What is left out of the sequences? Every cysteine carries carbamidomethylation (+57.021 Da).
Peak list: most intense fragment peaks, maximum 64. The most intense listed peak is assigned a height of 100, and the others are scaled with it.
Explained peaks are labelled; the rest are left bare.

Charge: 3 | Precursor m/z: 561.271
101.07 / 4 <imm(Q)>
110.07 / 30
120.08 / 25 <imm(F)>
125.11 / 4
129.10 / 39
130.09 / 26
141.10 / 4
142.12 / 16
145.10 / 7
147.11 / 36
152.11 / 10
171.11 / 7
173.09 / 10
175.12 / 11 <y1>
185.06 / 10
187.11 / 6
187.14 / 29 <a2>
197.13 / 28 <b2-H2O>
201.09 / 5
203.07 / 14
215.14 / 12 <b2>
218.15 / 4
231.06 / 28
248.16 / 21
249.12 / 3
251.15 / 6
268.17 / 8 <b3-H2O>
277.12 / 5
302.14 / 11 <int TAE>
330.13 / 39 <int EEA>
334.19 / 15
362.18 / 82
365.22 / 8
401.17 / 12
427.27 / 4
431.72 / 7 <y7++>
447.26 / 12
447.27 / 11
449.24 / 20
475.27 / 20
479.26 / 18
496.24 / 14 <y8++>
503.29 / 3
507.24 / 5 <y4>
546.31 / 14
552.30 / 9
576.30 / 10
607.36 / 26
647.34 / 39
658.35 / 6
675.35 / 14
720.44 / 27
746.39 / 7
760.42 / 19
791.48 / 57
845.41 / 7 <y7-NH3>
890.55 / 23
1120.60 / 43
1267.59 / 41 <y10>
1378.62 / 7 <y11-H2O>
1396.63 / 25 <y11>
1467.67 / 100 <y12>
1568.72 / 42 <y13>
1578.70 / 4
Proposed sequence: LTAEFEEAQRTACR 99%
Modified residues: only the fixed ones
Observed mass: 1680.791 Da
Order taken from the database: F5-E6, A8-R10, T11-C13

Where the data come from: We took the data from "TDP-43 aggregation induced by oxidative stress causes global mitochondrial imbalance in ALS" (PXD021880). Sample source (organism): Mus musculus. Protease for the digest: trypsin. The data come from Q Exactive HF. These are deconvoluted peaks, so an ion of higher charge, the precursor included, can appear at its 1+ m/z.